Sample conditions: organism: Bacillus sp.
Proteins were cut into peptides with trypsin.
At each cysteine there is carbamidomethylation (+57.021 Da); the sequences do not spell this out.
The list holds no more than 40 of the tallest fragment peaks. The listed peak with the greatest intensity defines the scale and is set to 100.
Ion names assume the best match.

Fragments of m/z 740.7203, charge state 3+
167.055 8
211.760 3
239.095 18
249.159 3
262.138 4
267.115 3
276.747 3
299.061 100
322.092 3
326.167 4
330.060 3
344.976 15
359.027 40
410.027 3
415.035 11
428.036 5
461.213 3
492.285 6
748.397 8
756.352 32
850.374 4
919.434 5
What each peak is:
* 748.397 = y7
* 756.352 = b6
* 919.434 = b7
Peptide candidates:
- RDQNIEYKPSQIIVCTGAK (prob. 60%)